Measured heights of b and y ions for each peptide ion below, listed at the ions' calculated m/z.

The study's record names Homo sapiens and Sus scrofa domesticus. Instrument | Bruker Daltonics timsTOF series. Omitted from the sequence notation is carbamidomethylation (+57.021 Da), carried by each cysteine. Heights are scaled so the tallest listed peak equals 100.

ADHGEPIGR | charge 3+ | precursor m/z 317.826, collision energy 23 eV
232.140 100 y2
324.130 85 b3
345.224 83 y3
381.152 76 b4
442.277 87 y4
510.194 97 b5
607.247 19 b6
628.341 9 y6

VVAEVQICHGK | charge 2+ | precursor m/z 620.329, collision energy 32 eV
399.224 94 b4
498.292 64 b5
501.224 88 y4
742.366 61 y6
841.435 59 y7
970.477 31 y8
1041.515 100 y9
1140.583 55 y10

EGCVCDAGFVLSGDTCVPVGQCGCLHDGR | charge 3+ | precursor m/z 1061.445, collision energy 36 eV
232.140 56 y2
347.102 55 b3
407.685 99 y7^2
446.170 92 b4
597.310 32 y5
606.201 52 b5
678.301 83 y12^2
792.265 50 b7
987.914 46 y18^2
1044.456 100 y19^2
1196.036 80 y22^2

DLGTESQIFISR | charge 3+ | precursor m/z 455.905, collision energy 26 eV
375.235 28 y3
516.230 30 b5
522.303 100 y4
603.262 17 b6
635.388 20 y5
731.321 29 b7
763.446 23 y6
850.478 9 y7
979.521 13 y8